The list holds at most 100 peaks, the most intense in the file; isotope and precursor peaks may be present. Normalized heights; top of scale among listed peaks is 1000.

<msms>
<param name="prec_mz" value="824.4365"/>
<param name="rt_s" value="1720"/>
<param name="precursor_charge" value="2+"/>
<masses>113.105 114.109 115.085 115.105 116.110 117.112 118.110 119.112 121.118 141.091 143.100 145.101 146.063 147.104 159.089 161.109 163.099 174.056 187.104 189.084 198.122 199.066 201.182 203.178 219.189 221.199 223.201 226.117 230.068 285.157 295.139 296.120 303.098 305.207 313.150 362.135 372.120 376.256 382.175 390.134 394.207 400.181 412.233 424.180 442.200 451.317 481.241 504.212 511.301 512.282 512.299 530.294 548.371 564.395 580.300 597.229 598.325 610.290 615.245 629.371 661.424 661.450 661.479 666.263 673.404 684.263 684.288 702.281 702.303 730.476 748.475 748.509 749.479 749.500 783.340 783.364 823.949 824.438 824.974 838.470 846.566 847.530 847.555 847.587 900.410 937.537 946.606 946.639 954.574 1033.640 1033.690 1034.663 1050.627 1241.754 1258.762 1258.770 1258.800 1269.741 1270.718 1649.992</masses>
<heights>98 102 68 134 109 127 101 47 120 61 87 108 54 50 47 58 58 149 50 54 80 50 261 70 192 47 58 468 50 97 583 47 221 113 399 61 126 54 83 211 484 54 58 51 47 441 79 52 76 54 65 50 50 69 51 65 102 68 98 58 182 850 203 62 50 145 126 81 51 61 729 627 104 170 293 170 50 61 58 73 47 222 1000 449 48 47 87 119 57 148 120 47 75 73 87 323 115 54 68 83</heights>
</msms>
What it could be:
1. [+42.0106]-MESPQSVVSPLK[+304.2054] (0.99)
Modifications: acetylation on the N-terminus and an iTRAQ 8-plex tag on K12 | Molecular formula: C65[13C]7H122N17[15N]O23S | Theoretical neutral mass: 1646.8856 Da | Intensity explained: 55% | Bond coverage: 10 of 11 | Neutral mass: 1646.858 Da | Residues the ladder does not order: P4-Q5
Identified fragments:
mz,ion
451.317,y1
564.395,y2
661.450,y3
748.475,y4
847.555,y5
946.639,y6
1033.640,y7
1258.770,y9
673.404,y10(2+)
174.056,b1
303.098,b2
390.134,b3
615.245,b5
702.281,b6
900.410,b8
730.476,y4-H2O
1241.754,y9-NH3
372.120,b3-H2O
597.229,b5-H2O
684.263,b6-H2O
783.340,b7-H2O
146.063,a1
362.135,a3
198.122,internal PQ-CO
226.117,internal PQ
295.139,internal SPQ-H2O
313.150,internal SPQ
400.181,internal SPQS
113.105,reporter ion
114.109,reporter ion
115.105,reporter ion
116.110,reporter ion
117.112,reporter ion
118.110,reporter ion
119.112,reporter ion
121.118,reporter ion
749.479,y4 M+1

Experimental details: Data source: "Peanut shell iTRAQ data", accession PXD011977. The sample was obtained from Arachis hypogaea. Sample details: run type: fraction series; material: shell; extract: high-pH reversed-phase peptide fraction; itraq channels: mixed treatment conditions. For digestion, trypsin was used. The measurements were made on TripleTOF 5600.